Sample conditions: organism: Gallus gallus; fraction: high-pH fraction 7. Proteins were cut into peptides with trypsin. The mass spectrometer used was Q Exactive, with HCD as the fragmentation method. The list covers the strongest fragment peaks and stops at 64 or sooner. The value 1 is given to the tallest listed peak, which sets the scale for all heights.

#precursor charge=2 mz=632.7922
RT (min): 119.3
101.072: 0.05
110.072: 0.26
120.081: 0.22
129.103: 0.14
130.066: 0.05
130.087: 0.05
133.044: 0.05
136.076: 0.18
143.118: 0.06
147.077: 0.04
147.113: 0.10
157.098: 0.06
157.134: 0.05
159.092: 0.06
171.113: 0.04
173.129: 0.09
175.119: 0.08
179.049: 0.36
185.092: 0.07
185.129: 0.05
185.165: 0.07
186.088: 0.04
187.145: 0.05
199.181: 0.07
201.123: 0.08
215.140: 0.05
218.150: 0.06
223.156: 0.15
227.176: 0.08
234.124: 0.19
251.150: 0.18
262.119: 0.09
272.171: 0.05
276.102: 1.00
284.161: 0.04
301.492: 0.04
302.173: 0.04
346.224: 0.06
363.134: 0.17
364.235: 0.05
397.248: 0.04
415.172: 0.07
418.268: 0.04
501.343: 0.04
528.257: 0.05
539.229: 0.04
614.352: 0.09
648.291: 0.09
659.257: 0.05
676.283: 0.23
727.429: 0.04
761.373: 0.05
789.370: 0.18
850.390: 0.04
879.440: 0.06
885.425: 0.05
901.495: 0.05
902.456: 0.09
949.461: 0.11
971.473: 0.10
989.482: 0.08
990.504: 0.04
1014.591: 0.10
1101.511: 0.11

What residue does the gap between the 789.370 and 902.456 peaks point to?
The gap amounts to 113.086; the matching residue is leucine or isoleucine (L/I) at residue mass 113.084.

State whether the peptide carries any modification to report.
Yes, the peptide carries carbamidomethylation on C10.

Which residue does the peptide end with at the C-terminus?
Cysteine [C].

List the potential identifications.
NFNYHILSPC(cam) (confidence 99%)

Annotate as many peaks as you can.
110.072 imm(H)
120.081 imm(F)
133.044 imm(C(cam))
136.076 imm(Y)
157.098 internal SP-CO
173.129 internal LS-CO
179.049 y1
185.092 internal SP
199.181 internal IL-CO
201.123 internal LS
223.156 internal HI-CO
227.176 internal IL
234.124 a2
251.150 internal HI
262.119 b2
276.102 y2
363.134 y3
364.235 internal HIL
415.172 internal NYH
528.257 internal NYHI
539.229 b4
648.291 a5
659.257 b5-NH3
676.283 b5
761.373 a6
789.370 b6
885.425 b7-NH3
902.456 b7
971.473 b8-H2O
989.482 b8